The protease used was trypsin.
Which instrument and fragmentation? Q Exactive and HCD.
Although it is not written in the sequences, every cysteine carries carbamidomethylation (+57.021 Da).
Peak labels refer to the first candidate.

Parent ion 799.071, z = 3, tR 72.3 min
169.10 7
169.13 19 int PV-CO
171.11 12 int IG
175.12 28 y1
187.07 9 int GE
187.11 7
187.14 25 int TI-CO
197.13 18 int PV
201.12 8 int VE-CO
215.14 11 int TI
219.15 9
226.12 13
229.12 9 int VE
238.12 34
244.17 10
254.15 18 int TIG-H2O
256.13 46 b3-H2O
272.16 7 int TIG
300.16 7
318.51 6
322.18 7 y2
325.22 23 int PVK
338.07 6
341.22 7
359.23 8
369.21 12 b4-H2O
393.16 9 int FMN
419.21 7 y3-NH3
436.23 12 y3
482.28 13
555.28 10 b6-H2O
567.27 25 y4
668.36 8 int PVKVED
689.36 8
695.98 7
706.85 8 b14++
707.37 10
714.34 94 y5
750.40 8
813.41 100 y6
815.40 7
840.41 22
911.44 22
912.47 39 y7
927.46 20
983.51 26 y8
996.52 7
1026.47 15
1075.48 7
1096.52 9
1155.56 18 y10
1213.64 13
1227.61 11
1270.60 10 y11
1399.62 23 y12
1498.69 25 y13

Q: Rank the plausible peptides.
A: ATTIGEPVKVEDGDAVVFMNFR
Confidence: high, 99%

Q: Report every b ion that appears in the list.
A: b14.

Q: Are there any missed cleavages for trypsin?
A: 1, C-terminal to K9.